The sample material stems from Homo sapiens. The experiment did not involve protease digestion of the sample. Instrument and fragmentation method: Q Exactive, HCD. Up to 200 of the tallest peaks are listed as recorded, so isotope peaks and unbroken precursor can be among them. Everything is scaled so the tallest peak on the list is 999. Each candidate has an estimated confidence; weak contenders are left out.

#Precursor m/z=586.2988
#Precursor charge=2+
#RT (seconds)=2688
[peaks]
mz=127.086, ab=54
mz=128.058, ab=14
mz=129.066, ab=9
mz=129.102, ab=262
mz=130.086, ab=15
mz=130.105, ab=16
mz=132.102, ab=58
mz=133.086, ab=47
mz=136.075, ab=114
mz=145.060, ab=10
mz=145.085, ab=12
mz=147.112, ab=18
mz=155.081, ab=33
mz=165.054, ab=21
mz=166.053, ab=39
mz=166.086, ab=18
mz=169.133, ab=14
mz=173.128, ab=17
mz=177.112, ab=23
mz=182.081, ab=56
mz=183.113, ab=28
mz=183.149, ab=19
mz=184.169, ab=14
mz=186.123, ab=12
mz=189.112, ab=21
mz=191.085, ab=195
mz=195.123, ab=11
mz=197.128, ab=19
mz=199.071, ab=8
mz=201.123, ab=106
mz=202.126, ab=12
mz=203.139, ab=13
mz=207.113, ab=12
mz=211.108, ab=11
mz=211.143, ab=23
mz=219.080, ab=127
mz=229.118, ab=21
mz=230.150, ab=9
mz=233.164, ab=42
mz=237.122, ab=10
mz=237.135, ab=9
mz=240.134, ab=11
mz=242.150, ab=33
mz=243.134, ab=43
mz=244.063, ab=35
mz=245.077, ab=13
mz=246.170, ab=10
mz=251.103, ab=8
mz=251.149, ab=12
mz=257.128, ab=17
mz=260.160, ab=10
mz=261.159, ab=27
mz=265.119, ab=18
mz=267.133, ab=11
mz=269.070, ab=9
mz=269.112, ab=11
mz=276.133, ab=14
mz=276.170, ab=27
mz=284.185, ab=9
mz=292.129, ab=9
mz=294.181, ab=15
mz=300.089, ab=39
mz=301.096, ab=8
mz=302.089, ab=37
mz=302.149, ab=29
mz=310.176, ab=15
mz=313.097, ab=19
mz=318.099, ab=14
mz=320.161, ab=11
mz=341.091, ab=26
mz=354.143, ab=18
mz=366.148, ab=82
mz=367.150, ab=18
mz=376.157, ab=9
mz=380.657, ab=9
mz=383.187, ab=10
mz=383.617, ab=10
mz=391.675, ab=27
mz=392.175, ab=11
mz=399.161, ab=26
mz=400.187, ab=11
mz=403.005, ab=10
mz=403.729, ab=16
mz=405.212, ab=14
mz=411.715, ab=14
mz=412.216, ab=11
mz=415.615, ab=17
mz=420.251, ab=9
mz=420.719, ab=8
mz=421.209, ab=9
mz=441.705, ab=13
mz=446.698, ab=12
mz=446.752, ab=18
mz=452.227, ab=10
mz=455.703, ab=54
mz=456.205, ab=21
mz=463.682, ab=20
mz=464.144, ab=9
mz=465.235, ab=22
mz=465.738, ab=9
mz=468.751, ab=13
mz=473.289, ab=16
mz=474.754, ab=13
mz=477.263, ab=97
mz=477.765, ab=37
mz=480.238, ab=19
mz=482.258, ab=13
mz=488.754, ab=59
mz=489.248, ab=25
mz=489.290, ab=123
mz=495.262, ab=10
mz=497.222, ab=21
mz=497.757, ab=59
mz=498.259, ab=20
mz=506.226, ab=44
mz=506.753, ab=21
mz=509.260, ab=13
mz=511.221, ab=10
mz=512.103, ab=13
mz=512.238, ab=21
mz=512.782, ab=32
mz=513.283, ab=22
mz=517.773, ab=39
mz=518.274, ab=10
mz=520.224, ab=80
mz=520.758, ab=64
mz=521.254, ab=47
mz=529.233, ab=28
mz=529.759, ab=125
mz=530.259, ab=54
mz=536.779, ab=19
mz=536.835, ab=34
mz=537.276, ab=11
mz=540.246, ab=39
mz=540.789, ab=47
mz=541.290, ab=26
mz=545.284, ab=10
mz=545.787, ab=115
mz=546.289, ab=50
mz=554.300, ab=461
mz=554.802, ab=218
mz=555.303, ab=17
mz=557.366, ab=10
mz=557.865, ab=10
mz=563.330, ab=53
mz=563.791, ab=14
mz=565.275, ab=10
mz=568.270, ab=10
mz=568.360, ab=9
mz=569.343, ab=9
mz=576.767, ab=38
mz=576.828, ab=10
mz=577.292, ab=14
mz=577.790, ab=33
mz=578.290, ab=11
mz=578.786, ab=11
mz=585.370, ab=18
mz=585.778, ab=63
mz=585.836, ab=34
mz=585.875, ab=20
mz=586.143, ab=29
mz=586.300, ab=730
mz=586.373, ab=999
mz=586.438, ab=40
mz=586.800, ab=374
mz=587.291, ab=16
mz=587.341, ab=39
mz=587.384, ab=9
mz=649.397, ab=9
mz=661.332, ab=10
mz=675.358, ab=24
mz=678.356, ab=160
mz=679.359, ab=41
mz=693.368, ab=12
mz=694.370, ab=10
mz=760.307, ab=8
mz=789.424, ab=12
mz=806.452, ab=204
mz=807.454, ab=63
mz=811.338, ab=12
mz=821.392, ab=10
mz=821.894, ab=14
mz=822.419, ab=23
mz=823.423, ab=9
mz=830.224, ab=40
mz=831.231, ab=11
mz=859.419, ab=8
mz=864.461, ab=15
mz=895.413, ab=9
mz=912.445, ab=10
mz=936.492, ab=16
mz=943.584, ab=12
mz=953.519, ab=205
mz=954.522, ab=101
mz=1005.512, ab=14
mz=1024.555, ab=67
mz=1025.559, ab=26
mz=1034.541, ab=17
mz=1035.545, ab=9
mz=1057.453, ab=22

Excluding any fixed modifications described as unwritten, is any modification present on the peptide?
Yes. Modification(s): oxidation on M1.

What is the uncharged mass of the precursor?
First m/z − 1.00728, then × 2: 1170.583 Da.

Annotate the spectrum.
132.102 (y1), 260.160 (y2), 563.330 (y4), 678.356 (y5), 806.452 (y6), 403.729 (y6++), 953.519 (y7), 477.263 (y7++), 1024.555 (y8), 512.782 (y8++), 219.080 (b2), 366.148 (b3), 383.187 (b6++), 912.445 (b7), 242.150 (y2-H2O), 243.134 (y2-NH3), 661.332 (y5-NH3), 789.424 (y6-NH3), 936.492 (y7-NH3), 468.751 (y7-NH3++), 155.081 (b2-CH4SO), 302.149 (b3-CH4SO), 895.413 (b7-NH3), 512.238 (b8-NH3++), 191.085 (a2), 554.300 (parent-CH4SO++), 577.292 (parent-H2O++), 577.790 (parent-NH3++), 586.300 (parent++), 367.150 (b3 iso1), 477.765 (y7++ iso1), 513.283 (y8++ iso1), 554.802 (parent-CH4SO++ iso1), 555.303 (parent-CH4SO++ iso2), 578.290 (parent-NH3++ iso1), 578.786 (parent-NH3++ iso2), 586.800 (parent++ iso1), 679.359 (y5 iso1), 807.454 (y6 iso1), 954.522 (y7 iso1), 1025.559 (y8 iso1)

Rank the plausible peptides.
M(ox)AFKDRFQL - very high

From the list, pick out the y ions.
y1, y2, y4, y5, y6, y7 and y8.

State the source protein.
Dihydropyrimidinase-related protein 2 (DPYSL2, Q16555), residues 168 to 176.

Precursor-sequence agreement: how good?
Using the theoretical m/z of 586.3001, one obtains an error of -2.1 ppm.